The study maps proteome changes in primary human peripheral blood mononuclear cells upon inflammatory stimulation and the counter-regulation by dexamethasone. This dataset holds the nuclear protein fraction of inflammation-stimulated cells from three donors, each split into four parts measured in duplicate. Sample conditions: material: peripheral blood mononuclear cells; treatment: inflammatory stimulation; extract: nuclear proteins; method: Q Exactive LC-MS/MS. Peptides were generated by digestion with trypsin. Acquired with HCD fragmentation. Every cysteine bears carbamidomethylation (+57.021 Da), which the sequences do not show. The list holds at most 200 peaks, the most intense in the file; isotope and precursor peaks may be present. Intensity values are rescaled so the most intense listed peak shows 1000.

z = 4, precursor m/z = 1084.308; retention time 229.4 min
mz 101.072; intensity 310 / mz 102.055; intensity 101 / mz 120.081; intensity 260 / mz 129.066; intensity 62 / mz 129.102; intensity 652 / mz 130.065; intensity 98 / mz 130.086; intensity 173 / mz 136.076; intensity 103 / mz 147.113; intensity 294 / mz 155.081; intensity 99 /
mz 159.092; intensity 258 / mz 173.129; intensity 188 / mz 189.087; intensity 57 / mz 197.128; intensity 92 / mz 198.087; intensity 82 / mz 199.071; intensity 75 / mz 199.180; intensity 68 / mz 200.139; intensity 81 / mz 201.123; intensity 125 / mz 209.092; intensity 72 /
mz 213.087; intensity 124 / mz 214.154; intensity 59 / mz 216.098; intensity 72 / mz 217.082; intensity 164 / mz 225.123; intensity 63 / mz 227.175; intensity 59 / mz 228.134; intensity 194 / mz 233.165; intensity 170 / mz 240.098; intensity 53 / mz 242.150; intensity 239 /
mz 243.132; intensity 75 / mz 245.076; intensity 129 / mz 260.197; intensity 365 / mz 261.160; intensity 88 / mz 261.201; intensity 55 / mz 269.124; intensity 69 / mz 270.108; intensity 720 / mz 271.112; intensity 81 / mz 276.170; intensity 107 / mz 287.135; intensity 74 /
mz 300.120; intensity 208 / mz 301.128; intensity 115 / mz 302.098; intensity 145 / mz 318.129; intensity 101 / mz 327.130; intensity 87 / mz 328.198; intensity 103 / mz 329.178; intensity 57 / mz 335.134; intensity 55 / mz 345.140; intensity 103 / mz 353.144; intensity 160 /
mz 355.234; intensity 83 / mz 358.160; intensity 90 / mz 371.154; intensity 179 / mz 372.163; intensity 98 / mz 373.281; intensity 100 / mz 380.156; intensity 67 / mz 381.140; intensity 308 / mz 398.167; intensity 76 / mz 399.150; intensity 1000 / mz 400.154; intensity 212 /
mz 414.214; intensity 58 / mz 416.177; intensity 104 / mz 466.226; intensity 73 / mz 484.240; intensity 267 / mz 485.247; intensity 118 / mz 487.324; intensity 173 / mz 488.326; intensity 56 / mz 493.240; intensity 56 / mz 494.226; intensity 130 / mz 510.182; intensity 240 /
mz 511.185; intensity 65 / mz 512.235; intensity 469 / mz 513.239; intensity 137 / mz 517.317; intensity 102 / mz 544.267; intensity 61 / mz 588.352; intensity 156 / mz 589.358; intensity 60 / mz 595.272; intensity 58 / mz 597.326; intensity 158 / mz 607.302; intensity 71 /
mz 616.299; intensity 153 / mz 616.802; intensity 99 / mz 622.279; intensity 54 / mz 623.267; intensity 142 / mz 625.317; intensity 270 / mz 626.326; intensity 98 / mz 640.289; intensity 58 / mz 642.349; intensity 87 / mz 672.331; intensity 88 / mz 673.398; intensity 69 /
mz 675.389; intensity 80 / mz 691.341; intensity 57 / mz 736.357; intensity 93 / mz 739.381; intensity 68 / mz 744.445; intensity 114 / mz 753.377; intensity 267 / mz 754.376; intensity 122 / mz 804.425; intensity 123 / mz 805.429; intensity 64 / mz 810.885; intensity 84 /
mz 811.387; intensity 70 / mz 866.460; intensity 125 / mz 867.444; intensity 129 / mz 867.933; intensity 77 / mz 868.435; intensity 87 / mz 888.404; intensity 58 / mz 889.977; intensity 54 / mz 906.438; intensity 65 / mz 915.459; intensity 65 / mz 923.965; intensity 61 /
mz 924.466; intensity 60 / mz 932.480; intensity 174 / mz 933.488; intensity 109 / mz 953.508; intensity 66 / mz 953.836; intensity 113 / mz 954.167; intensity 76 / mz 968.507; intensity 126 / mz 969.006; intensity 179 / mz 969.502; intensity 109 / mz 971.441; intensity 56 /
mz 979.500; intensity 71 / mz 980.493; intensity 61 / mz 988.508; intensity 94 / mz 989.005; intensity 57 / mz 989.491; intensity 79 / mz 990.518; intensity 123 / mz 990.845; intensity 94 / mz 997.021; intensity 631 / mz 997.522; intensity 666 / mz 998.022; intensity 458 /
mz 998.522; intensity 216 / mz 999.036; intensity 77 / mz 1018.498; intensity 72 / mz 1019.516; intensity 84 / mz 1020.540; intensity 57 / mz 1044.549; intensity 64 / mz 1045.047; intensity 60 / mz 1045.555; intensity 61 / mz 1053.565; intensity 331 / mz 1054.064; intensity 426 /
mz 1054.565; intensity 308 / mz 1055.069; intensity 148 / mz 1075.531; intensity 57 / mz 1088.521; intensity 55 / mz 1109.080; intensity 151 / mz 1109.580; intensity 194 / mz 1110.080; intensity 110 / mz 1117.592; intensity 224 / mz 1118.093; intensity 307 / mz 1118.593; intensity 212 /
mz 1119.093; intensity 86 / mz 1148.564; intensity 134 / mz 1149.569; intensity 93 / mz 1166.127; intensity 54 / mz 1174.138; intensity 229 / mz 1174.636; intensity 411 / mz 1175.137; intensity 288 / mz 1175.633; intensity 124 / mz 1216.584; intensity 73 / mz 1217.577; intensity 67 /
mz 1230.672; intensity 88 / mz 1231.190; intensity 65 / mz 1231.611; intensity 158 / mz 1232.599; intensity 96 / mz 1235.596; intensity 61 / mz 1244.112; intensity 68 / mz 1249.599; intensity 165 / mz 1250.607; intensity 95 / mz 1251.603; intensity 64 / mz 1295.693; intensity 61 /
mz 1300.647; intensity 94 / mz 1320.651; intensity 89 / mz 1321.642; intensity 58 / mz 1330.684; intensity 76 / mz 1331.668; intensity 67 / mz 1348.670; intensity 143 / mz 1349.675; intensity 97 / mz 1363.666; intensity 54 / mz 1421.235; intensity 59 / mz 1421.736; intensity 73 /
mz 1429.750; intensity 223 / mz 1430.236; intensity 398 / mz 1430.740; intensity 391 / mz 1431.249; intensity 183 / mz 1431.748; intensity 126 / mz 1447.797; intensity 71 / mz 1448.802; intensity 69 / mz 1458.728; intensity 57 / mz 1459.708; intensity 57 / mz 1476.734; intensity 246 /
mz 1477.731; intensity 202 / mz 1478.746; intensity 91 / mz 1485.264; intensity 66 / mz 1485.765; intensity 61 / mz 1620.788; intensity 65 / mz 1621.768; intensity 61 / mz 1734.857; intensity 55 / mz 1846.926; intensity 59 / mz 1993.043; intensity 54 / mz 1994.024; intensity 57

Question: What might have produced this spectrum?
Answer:
1. IFKGAASEQSETVQPGDEILQLGGTAMQGLTRFEAWNIIK - confident

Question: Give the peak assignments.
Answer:
int. PGDE: 399.150
int. PGD: 270.108
y18^2 13C: 997.522
y1-H2O: 129.102
y18^2: 997.021
int. PGDEI: 512.235
y18^2 13C2: 998.022
y19^2 13C: 1054.064
y21^2 13C: 1174.636
y2: 260.197
y19^2: 1053.565
immonium Q: 101.072
y19^2 13C2: 1054.565
y20^2 13C: 1118.093
y1: 147.113
y21^2 13C2: 1175.137
int. PGDEIL: 625.317
immonium F: 120.081
immonium W: 159.092
b14: 1476.734
y21^2: 1174.138
y20^2: 1117.592
y26^2: 1429.750
y18^2 13C3: 998.522
int. PGDE 13C: 400.154
y20^2 13C2: 1118.593
int. SET-H2O: 300.120
b14 13C: 1477.731
int. LGG: 228.134
y20-NH3^2 13C: 1109.580
y17^2 13C: 969.006
b9: 932.480
y1-NH3: 130.086
y4: 487.324
a2: 233.165
b12: 1249.599
b12-H2O: 1231.611
b6: 588.352
b12-H2O^2: 616.299
y20-NH3^2: 1109.080
y19^2 13C3: 1055.069
int. GDE: 302.098
b13: 1348.670
int. PGDEI 13C: 513.239
b11: 1148.564
y17^2: 968.507
y21^2 13C3: 1175.633
b8: 804.425
int. AWNI: 485.247
y6: 744.445
y26^3 13C: 953.836
y20-NH3^2 13C2: 1110.080
y17^2 13C2: 969.502
b9 13C: 933.488
int. ASEQ: 416.177
int. SEQ: 345.140
int. KGAA: 328.198
b5: 517.317
immonium E: 102.055
int. SET: 318.129
y3: 373.281
b12-H2O^2 13C: 616.802
int. PGDEIL 13C: 626.326
b13 13C: 1349.675
b12 13C: 1250.607
y18-NH3^2: 988.508
b11 13C: 1149.569
b14 13C2: 1478.746
int. DEI: 358.160
y22^2: 1230.672
b2: 261.160
int. SEQ-H2O: 327.130
y20^2 13C3: 1119.093
b10: 1019.516
int. ILQ: 355.234
int. GGT-H2O: 198.087
int. PGD 13C: 271.112
b7: 675.389
y26^3 13C2: 954.167
int. QPGD: 398.167
int. GAAS: 287.135
y26-NH3^2 13C: 1421.736
int. GGT: 216.098
y12: 1447.797
y12 13C: 1448.802
y5: 673.398
y26^3: 953.508
y27-NH3^2: 1485.264
b9-NH3: 915.459
y19-H2O^2: 1044.549
b8 13C: 805.429
b12 13C2: 1251.603
y27-NH3^2 13C: 1485.765
y19-H2O^2 13C2: 1045.555
y19-H2O^2 13C: 1045.047
b6 13C: 589.358
y26-NH3^2: 1421.235
int. WNI: 414.214
b14-NH3: 1459.708
y8: 1020.540
y18-NH3^2 13C: 989.005
b14-H2O: 1458.728
y4 13C: 488.326
y2 13C: 261.201
y18: 1993.043

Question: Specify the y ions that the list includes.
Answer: y1, y2, y3, y4, y5, y6, y8, y12, y17, y18, y19, y20, y21, y22 and y26.

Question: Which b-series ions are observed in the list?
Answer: b2, b5, b6, b7, b8, b9, b10, b11, b12, b13 and b14.

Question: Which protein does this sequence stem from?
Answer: Pro-interleukin-16 (IL16, Q14005), residues 1266 to 1305.

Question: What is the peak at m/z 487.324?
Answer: m/z 487.324 is y4: the last 4 residues (NIIK), charge 1+.